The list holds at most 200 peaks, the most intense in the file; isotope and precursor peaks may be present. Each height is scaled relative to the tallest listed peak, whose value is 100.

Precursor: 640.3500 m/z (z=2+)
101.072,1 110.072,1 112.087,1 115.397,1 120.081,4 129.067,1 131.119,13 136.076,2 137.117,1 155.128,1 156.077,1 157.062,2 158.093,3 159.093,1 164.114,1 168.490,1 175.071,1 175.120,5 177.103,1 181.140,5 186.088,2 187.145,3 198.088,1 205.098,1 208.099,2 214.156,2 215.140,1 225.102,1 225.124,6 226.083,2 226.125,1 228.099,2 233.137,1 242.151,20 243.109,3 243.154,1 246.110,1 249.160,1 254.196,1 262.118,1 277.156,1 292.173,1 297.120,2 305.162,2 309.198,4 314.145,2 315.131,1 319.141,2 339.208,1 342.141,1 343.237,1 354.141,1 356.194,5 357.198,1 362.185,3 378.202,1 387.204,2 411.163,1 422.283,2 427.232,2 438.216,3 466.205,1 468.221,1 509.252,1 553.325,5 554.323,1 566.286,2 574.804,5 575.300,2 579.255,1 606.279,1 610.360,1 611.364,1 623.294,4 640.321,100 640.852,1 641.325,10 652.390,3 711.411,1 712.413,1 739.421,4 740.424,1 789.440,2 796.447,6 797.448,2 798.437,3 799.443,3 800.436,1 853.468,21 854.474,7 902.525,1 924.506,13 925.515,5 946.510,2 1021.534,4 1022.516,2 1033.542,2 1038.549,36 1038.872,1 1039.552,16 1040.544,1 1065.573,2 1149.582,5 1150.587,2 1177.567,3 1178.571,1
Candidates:
1) IQNAGGSVMIQR[Label:13C(6)], probability 0.99
Molecular formula: C46[13C]6H92N18O17S | Precursor mass error: +3.5 ppm | Share of listed intensity explained: 45% | Bond coverage: 10 of 11 | Observed mass: 1278.685 Da | Residues the ladder does not order: I1-Q2
Fragment annotation:
imm Q 101.072
AG internal 129.067
NA-CO internal 158.093
y1-NH3 164.114
y1 181.140
NA internal 186.088
a2 214.156
b2-NH3 225.124
b2-NH3 isotope 226.125
b2 242.151
QN internal 243.109
b2 isotope 243.154
y2-NH3 292.173
y2 309.198
QNA internal 314.145
b3 356.194
b3 isotope 357.198
y3 422.283
b4 427.232
y4 553.325
y11-H2O++ 574.804
y5 652.390
y6 739.421
y6 isotope 740.424
y7 796.447
y7 isotope 797.448
y8 853.468
y8 isotope 854.474
y9 924.506
y9 isotope 925.515
y10 1038.549
y10 isotope 1039.552
y11-NH3 1149.582
y11-NH3 isotope 1150.587

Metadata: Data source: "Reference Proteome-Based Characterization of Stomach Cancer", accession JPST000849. Sample from Homo sapiens. Sample conditions: strain: SNU-16; material: cells; health: stomach cancer; fraction: fraction 6. The peptides come from proteins digested with trypsin. Run on Q Exactive, fragmented with HCD.